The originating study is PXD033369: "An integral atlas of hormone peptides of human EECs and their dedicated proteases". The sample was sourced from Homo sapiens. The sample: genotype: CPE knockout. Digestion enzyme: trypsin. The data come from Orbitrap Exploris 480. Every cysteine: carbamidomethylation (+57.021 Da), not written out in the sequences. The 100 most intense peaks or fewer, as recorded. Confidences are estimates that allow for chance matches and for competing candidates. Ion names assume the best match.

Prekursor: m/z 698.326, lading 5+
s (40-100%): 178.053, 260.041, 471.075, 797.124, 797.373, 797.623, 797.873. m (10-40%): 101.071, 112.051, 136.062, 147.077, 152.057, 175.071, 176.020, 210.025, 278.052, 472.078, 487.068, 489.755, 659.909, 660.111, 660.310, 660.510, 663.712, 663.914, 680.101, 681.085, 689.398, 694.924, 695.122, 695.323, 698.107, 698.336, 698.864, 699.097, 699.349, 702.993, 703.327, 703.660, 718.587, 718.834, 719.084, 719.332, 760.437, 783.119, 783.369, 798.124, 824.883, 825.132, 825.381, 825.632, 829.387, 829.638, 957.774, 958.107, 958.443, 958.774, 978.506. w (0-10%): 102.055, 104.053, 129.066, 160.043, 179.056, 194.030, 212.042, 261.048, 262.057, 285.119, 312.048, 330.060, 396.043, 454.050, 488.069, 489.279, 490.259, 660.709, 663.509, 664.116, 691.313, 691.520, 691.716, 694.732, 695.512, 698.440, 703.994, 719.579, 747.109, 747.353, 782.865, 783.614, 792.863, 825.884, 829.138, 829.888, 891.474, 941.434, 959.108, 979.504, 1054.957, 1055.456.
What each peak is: 101.071 [immonium Q], 102.055 [immonium E], 104.053 [immonium M], 147.077 [a2], 175.071 [b2], 285.119 [b3-H2O], 489.279 [y4], 489.755 [y9 2+], 490.259 [y9 2+ 13C], 663.509 [y31 5+], 663.712 [y31 5+ 13C], 663.914 [y31 5+ 13C2], 664.116 [y31 5+ 13C3], 689.398 [y6], 694.924 [prec-NH3 5+], 695.122 [prec-NH3 5+ 13C], 695.323 [prec-NH3 5+ 13C2], 702.993 [y19 3+], 703.327 [y19 3+ 13C], 703.660 [y19 3+ 13C2], 703.994 [y19 3+ 13C3], 760.437 [y7], 783.369 [b9-H2O], 891.474 [y8], 941.434 [y17 2+], 957.774 [y26 3+], 958.107 [y26 3+ 13C], 958.443 [y26 3+ 13C2], 958.774 [y26 3+ 13C3], 978.506 [y9], 979.504 [y9 13C]
Top candidate: SSQGGSLPSEEKGHPQEESEESNVSMASLGEKR
Confidence: strong
Alternatives: none
Chemical formula: C140H227N43O59S
Calculated monoisotopic mass: 3486.5805 Da
Explained intensity: 25%
Bonds covered: 9 of 32
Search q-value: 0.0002
Source protein: Secretogranin-1 (CHGB, P05060)
Residues: 293-325
Protein's organism: Homo sapiens
Observed mass: 3486.594 Da